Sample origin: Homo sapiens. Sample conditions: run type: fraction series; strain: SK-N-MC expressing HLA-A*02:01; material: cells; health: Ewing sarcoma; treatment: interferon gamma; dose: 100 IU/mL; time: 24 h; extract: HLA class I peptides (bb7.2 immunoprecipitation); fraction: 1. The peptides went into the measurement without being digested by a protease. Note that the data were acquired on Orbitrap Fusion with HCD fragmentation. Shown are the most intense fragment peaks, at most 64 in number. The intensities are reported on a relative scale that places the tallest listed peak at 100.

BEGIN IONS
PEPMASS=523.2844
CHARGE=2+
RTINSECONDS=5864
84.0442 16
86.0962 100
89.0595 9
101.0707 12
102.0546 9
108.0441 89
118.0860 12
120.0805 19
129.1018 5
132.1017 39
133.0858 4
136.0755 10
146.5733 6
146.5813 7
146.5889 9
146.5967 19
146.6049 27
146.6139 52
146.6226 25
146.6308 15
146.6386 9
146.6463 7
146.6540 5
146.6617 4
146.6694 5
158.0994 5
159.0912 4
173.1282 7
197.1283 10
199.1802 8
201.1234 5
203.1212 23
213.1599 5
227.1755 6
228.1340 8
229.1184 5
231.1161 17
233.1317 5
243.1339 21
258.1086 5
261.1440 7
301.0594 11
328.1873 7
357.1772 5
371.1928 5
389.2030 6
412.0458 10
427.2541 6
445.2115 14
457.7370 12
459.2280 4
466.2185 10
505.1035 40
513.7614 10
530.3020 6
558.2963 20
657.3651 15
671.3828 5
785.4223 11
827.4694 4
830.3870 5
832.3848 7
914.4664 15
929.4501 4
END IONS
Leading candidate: MVVDIVQEL (confident)
Modifications: none
Chemical formula: C46H80N10O15S
Calculated monoisotopic mass: 1044.5525 Da
Precursor mass error: +1.6 ppm
Share of listed intensity explained: 40%
Bonds covered: 6 of 8
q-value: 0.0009
Protein: Pyridoxal kinase (PDXK, O00764)
Location: 93-101
Taxon: Homo sapiens
Precursor neutral mass: 1044.554 Da
Stretches of unproven order: M1-V2, V3-D4
Assignments: 132.1017: y1+; 261.1440: y2+; 389.2030: y3+; 231.1161: b2+; 445.2115: b4+; 558.2963: b5+; 657.3651: b6+; 785.4223: b7+; 914.4664: b8+; 243.1339: y2-H2O+; 371.1928: y3-H2O+; 203.1212: a2+; 530.3020: a5+; 328.1873: VDI internal; 357.1772: VQE internal; 427.2541: VVDI internal; 84.0442: immonium E-H2O; 86.0962: immonium L/I; 101.0707: immonium Q; 102.0546: immonium E